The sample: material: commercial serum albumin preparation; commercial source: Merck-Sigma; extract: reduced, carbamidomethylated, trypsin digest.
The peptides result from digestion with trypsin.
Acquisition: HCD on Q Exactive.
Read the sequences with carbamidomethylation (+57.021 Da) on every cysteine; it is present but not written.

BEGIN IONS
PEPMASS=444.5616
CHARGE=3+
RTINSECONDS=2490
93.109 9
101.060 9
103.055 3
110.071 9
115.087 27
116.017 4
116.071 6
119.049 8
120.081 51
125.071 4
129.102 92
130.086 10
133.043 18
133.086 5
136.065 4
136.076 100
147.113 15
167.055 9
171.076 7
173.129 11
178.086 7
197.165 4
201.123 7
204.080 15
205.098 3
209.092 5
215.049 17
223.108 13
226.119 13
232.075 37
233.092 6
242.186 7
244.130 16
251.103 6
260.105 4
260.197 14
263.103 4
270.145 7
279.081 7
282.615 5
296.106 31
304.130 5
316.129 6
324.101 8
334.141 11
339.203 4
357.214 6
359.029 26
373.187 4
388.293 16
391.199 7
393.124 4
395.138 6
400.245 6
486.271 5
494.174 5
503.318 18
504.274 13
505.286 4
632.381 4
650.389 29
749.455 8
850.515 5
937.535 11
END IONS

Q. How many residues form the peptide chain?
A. It has 11 residues.

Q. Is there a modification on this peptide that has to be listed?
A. No, nothing to report.

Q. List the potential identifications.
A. ACYSTVFDKLK, probability 99%

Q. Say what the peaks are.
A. 136.08 (Imm-Y), 129.10 (y1-H2O), 120.08 (Imm-F), 232.08 (b2), 296.11 (int CY-CO), 650.39 (y5), 133.04 (Imm-C(cam)), 503.32 (y4), 244.13 (int DK), 388.29 (y3), 147.11 (y1), 204.08 (a2), 260.20 (y2), 223.11 (int YS-CO), 173.13 (int TV-CO), 937.54 (y8), 130.09 (y1-NH3), 324.10 (int CY), 749.46 (y6), 391.20 (int FDK), 242.19 (y2-H2O), 201.12 (int TV), 233.09 (int YS-H2O), 357.21 (int DKL), 251.10 (int YS), 395.14 (b3), 632.38 (y5-H2O), 263.10 (int FD)

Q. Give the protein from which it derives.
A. Albumin (ALB, P02769), residues 391 to 401.

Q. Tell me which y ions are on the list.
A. y1, y2, y3, y4, y5, y6 and y8.